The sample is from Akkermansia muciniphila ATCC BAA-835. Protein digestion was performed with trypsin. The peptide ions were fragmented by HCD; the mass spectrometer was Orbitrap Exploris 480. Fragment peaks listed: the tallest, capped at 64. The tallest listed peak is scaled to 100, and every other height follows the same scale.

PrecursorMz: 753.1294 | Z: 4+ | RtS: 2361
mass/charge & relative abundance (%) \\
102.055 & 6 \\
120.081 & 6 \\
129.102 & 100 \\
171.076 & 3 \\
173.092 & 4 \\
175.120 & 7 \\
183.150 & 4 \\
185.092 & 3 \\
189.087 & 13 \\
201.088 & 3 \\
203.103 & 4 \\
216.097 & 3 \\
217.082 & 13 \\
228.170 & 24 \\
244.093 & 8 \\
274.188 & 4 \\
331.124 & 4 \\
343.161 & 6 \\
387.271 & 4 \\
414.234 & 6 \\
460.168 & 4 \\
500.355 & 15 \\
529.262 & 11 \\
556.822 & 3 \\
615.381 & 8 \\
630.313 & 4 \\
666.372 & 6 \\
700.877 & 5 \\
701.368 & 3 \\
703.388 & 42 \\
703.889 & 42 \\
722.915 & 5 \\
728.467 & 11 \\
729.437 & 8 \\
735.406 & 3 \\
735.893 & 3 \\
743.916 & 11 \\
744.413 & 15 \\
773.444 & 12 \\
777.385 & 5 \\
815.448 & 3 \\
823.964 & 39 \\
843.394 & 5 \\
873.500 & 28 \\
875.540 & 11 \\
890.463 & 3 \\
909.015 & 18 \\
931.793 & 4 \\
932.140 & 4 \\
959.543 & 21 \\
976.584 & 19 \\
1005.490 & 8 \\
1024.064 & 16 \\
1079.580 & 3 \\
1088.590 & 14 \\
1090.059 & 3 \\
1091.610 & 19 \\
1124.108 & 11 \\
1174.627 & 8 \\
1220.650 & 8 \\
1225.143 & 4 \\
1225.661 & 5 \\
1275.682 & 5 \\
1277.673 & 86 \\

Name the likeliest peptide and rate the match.
SENETTTAEETAVTTLARFEVPSRLEK
Confidence: firm

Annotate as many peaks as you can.
102.055 (immonium E); 120.081 (immonium F); 129.102 (y(1)-H2O); 189.087 (a(2)); 217.082 (b(2)); 331.124 (b(3)); 460.168 (b(4)); 666.372 (y(11) 2+); 722.915 (y(12) 2+); 729.437 (y(6)); 773.444 (y(13) 2+); 815.448 (y(14)-NH3 2+); 823.964 (y(14) 2+); 873.500 (y(15) 2+); 909.015 (y(16) 2+); 959.543 (y(17) 2+); 1024.064 (y(18) 2+); 1079.580 (y(19)-H2O 2+); 1088.590 (y(19) 2+); 1124.108 (y(20) 2+); 1174.627 (y(21) 2+); 1225.143 (y(22) 2+); 1275.682 (y(23) 2+)
Further peaks fit a co-eluting peptide: VKGEDTFLDLIVR [z=2] - 175.120 (y(1)); 228.170 (b(2)); 274.188 (y(2)); 387.271 (y(3)); 414.234 (b(4)); 500.355 (y(4)); 529.262 (b(5)); 615.381 (y(5)); 630.313 (b(6)); 728.467 (y(6)); 875.540 (y(7)); 890.463 (b(8)); 976.584 (y(8)); 1005.490 (b(9)); 1091.610 (y(9)); 1220.650 (y(10)); 1277.673 (y(11))